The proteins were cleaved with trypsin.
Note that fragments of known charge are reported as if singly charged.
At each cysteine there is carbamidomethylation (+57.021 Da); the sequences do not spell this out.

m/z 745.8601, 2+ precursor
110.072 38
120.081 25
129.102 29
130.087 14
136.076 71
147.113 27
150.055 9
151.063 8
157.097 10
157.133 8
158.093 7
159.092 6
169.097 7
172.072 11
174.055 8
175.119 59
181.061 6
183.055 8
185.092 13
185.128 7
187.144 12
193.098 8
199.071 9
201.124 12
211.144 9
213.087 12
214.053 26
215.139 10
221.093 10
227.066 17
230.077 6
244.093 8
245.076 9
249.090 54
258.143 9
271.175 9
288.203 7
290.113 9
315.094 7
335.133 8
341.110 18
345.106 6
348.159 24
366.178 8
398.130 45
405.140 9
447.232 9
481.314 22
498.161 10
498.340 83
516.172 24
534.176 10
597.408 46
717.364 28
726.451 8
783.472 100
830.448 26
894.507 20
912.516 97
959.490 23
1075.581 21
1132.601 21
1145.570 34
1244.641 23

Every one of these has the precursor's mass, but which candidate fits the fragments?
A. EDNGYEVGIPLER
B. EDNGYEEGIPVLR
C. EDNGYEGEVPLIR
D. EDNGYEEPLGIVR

C. Compare the matched b and y ions: 6 for A, 8 for B, 10 for C and 6 for D.

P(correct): 99%
What each peak is: 136.076 imm. Y, 158.093 y1-NH3, 172.072 internal NG, 175.119 y1, 193.098 internal GY-CO, 211.144 internal PL, 221.093 internal GY, 227.066 b2-H2O, 230.077 internal DN, 245.076 b2, 271.175 y2-NH3, 288.203 y2, 335.133 internal NGY, 341.110 b3-H2O, 398.130 b4-H2O, 481.314 y4-NH3, 498.340 y4, 597.408 y5, 726.451 y6, 783.472 y7, 894.507 y8-H2O, 912.516 y8, 1075.581 y9, 1132.601 y10